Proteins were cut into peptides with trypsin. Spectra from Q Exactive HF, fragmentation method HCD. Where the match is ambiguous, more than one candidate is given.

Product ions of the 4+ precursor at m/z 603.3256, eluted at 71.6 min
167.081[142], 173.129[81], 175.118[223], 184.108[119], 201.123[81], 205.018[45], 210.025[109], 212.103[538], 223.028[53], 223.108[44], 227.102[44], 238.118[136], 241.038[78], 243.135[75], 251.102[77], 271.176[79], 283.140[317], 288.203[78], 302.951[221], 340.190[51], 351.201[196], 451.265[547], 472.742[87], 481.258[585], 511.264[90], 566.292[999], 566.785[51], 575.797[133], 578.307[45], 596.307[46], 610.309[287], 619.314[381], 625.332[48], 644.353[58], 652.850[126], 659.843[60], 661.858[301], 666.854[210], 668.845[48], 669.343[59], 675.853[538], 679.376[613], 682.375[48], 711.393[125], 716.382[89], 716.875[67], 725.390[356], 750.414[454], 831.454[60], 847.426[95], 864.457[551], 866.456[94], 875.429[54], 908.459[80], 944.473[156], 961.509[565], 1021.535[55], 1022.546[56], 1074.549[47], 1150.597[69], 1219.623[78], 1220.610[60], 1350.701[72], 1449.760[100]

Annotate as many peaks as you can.
175.12 [y_1], 288.20 [y_2], 451.27 [y_3], 566.29 [y_4], 679.38 [y_5], 340.19 [y_5 2+], 750.41 [y_6], 864.46 [y_7], 961.51 [y_8], 481.26 [y_8 2+], 251.10 [b_2], 908.46 [b_7], 1021.54 [b_8], 1150.60 [b_9], 575.80 [b_9 2+], 619.31 [b_10 2+], 1350.70 [b_11], 675.85 [b_11 2+], 1449.76 [b_12], 725.39 [b_12 2+], 866.46 [b_15 2+], 271.18 [y_2-NH3], 847.43 [y_7-NH3], 944.47 [y_8-NH3], 472.74 [y_8-NH3 2+], 610.31 [b_10-H2O 2+], 666.85 [b_11-H2O 2+], 716.38 [b_12-H2O 2+], 716.88 [b_12-NH3 2+], 223.11 [a_2], 351.20 [a_3], 173.13 [internal-SL-CO], 184.11 [internal-PN-CO], 201.12 [internal-SL], 212.10 [internal-PN], 227.10 [internal-PE], 243.14 [internal-EL], 283.14 [internal-PNA], 669.34 [internal-PELESL], 1022.55 [b_8 iso1]

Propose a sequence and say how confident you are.
YSKRFPELESLVPNALDYIR
Reliability: 99%